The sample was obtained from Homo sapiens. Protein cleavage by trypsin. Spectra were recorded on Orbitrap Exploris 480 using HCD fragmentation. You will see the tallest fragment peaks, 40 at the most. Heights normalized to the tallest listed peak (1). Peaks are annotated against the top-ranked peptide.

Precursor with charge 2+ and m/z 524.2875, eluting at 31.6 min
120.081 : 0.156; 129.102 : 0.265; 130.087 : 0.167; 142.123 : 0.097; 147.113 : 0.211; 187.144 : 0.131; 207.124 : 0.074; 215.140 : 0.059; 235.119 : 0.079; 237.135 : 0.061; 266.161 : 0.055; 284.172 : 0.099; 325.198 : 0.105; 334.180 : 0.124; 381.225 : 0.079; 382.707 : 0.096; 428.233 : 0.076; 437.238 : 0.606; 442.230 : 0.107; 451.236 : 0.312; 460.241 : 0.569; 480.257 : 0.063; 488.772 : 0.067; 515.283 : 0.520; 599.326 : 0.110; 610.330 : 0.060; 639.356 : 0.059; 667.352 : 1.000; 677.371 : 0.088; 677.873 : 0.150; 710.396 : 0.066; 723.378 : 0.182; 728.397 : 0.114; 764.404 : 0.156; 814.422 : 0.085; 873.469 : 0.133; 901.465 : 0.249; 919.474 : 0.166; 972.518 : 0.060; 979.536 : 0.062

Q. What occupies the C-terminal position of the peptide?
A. Lysine, i.e. K.

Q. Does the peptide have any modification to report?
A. No reportable modification.

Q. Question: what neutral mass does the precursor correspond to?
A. 1046.560 Da, calculated as (m/z − 1.00728) × 2.

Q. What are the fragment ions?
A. y1 (147.113) | y2 (284.172) | y3 (381.225) | y7 (723.378) | y9 2+ (488.772) | b3 (325.198) | b6 (610.330) | b7 (667.352) | b7 2+ (334.180) | b8 (764.404) | b8 2+ (382.707) | b9 (901.465) | b9 2+ (451.236) | y1-H2O (129.102) | y1-NH3 (130.087) | y2-H2O (266.161) | y9-NH3 2+ (480.257) | b9-H2O 2+ (442.230) | a7 (639.356) | a9 (873.469) | p-H2O 2+ (515.283) | int(PH-CO) (207.124) | int(PH) (235.119)

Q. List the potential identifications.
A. APRPSTGPHK
Certainty: very strong, 99%

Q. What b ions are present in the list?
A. b3, b6, b7, b8 and b9.

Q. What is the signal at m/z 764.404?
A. m/z: 764.404 | Ion: b8 | Description: the first 8 residues (APRPSTGP), charge 1+

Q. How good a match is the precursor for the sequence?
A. theoretical_mz=524.2883; error=-1.6 ppm.